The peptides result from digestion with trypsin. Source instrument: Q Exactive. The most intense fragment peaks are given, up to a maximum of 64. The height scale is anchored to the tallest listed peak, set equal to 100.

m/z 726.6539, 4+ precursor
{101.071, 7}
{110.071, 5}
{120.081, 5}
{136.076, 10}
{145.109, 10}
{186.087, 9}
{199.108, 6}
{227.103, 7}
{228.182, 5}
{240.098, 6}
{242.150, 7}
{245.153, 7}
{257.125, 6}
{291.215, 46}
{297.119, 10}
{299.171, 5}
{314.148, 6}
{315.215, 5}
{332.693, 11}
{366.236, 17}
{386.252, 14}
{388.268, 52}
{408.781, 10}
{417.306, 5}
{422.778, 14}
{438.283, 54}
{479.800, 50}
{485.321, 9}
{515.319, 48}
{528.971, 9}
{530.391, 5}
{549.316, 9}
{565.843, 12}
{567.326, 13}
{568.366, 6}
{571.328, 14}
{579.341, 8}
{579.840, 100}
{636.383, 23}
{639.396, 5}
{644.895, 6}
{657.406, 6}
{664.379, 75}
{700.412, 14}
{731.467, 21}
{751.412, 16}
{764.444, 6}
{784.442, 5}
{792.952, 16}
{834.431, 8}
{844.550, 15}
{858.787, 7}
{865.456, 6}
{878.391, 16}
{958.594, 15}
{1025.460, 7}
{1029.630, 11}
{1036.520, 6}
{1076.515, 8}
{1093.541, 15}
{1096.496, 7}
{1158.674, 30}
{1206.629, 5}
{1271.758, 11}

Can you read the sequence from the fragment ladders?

Neutral mass 2902.586 Da (precursor m/z 726.6539, 4+).

y series, read from the C-terminus, beginning at water plus a proton (19.018):
y1 291.215: +272.197 = K(+144.10)
y2 438.283: +147.068 = F
y3 567.326: +129.043 = E
y4 664.379: +97.053 = P
y5 751.412: +87.033 = S
y6 865.456: +114.044 = N
y8 1036.520: +171.064 = tentatively G + N, order unknown
y9 1093.541: +57.021 = G
y10 1206.629: +113.088 = L/I
MH+ - last y ion: 1696.96 = residues not identified by this step

b series, reading in from the N-terminus, initial value a proton (1.007):
b1 417.306: +416.299 = K(+144.10) with the terminal +144.10
b2 530.391: +113.085 = L/I
b4 731.467: +201.076 = tentatively N + S, order unknown
b5 844.550: +113.083 = L/I
b6 958.594: +114.044 = N
b7 1029.630: +71.036 = A
b8 1158.674: +129.044 = E
b9 1271.758: +113.084 = L/I

The complement of y 1206.629 lies 426.21 from b 1271.758: residues not identified by this step

Reading, N- to C-terminus: (itraq4)-K(itraq4)L[201.076 Da]LNAEL[426.21 Da]LG[171.064 Da]NSPEFK(itraq4) (unresolved stretches are given as masses). I and L are not distinguished.

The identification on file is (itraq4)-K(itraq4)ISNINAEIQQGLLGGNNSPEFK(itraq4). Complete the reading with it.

The gap of 201.076 is SN, calculated 201.075.
The gap of 426.21 is QQGL, calculated 426.223.
The gap of 171.064 is GN, calculated 171.064.
The whole peptide comes to 2902.588 Da, against 2902.586 measured.

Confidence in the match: 99%
Fragment assignments: imm. Q (101.071), imm. F (120.081), intact tag (145.109), internal NA (186.087), internal PE-CO (199.108), internal PE (227.103), internal IQ (242.150), internal QQ (257.125), y1 (291.215), internal INA (299.171), internal QQG (314.148), y4²⁺ (332.693), b4²⁺ (366.236), b1 (417.306), b5²⁺ (422.778), y2 (438.283), b6²⁺ (479.800), b7²⁺ (515.319), b2 (530.391), y3-H2O (549.316), y3 (567.326), b8-NH3²⁺ (571.328), b8²⁺ (579.840), b9²⁺ (636.383), y4 (664.379), b10²⁺ (700.412), b4 (731.467), y5 (751.412), b11²⁺ (764.444), b12-NH3²⁺ (784.442), b12²⁺ (792.952), b5 (844.550), y6 (865.456), b6 (958.594), b7 (1029.630), y8 (1036.520), y9-NH3 (1076.515), y9 (1093.541), b8 (1158.674), y10 (1206.629), b9 (1271.758)